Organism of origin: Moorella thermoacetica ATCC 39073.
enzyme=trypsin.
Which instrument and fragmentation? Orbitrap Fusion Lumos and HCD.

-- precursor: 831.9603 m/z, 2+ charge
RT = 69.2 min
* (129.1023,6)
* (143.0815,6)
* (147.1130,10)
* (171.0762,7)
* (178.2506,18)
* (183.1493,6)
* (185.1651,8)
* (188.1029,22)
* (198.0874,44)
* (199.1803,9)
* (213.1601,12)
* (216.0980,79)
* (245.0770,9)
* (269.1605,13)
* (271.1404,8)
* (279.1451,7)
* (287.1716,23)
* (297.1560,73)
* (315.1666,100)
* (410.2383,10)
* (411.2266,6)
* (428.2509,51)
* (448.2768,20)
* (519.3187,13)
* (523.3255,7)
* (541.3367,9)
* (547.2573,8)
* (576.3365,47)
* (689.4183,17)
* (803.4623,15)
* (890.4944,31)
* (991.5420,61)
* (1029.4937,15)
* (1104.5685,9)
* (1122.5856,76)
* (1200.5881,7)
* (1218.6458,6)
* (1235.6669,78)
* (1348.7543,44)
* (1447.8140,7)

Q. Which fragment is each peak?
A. 147.1130 is y1 +K, 448.2768 is y4 +STI, 519.3187 is y5 +A, 576.3365 is y6 +G, 689.4183 is y7 +I, 803.4623 is y8 +N, 890.4944 is y9 +S, 991.5420 is y10 +T, 1122.5856 is y11 +M, 1235.6669 is y12 +I, 1348.7543 is y13 +I, 1447.8140 is y14 +V, 216.0980 is b2 +NT, 315.1666 is b3 +V, 428.2509 is b4 +I, 541.3367 is b5 +I, 129.1023 is y1-H2O, 1104.5685 is y11-H2O, 1218.6458 is y12-NH3, 198.0874 is b2-H2O, 297.1560 is b3-H2O, 410.2383 is b4-H2O, 411.2266 is b4-NH3, 523.3255 is b5-H2O, 188.1029 is a2, 287.1716 is a3, 185.1651 is internal VI-CO, 213.1601 is internal VI

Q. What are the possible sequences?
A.
  NTVIIMTSNIGASTIK [99%]

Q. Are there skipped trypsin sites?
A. The peptide contains none.